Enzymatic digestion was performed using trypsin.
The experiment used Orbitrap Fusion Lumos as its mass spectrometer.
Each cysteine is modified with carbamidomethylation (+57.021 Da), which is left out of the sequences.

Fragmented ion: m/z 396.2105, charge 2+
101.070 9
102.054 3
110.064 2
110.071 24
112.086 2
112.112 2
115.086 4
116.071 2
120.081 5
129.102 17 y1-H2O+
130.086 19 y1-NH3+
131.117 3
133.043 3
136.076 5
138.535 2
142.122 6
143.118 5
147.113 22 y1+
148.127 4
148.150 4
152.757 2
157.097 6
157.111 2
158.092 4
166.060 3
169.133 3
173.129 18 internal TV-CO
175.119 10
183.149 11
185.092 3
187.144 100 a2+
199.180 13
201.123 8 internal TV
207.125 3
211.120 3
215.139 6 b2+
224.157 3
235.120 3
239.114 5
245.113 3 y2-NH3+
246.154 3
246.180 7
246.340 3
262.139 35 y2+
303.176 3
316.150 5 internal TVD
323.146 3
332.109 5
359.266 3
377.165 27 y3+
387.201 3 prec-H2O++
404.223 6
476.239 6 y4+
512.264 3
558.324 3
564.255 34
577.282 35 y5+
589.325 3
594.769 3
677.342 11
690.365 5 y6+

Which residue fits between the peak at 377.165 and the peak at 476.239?
gap=99.074; residue=valine (V); residue mass=99.068

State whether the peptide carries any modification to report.
Modifications to report: none.

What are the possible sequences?
TITVDDK
Reliability: very high, 99%

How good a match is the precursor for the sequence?
The error is -1.0 ppm, given a calculated m/z of 396.2109.